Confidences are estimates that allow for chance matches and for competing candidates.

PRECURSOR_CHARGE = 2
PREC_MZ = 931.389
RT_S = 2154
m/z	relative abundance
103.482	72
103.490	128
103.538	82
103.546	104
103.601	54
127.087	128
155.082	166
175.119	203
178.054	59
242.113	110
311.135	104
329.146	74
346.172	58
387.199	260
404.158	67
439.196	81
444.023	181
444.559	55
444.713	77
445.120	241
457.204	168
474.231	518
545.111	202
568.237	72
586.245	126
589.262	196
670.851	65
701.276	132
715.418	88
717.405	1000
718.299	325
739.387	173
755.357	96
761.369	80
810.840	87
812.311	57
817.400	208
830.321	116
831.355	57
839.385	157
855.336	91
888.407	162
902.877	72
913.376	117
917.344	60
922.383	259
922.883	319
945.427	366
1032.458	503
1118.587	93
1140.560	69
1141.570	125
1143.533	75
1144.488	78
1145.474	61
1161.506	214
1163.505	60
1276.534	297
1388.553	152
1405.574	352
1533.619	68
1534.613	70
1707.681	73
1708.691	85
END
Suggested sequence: GPSSQEDESGGIEDSPDR
P(correct): 99%
Mods: none; Calculated monoisotopic mass: 1860.7610 Da; Intensity explained: 60%; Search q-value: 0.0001; Protein: Band 4.1-like protein 1 (Epb41l1, Q9WTP0); Precursor neutral mass: 1860.763 Da
Ion assignments:
m/z 127.087: a2
m/z 155.082: b2
m/z 175.119: y1
m/z 242.113: b3
m/z 311.135: b4-H2O
m/z 329.146: b4
m/z 387.199: y3
m/z 439.196: b5-H2O
m/z 457.204: b5
m/z 474.231: y4
m/z 568.237: b6-H2O
m/z 586.245: b6
m/z 589.262: y5
m/z 701.276: b7
m/z 718.299: y6
m/z 810.840: y15^2
m/z 812.311: b8-H2O
m/z 830.321: b8
m/z 888.407: y8
m/z 902.877: y17^2
m/z 917.344: b9
m/z 922.383: precursor-H2O^2
m/z 922.883: precursor-NH3^2
m/z 945.427: y9
m/z 1032.458: y10
m/z 1144.488: b12
m/z 1161.506: y11
m/z 1276.534: y12
m/z 1388.553: b14
m/z 1405.574: y13
m/z 1533.619: y14
m/z 1534.613: y14 isotope
m/z 1707.681: y16
m/z 1708.691: y16 isotope

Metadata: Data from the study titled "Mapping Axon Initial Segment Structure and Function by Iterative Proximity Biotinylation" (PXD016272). The origin of the sample is Rattus norvegicus. The protein sample was treated with trypsin for digestion. Fragmentation by HCD.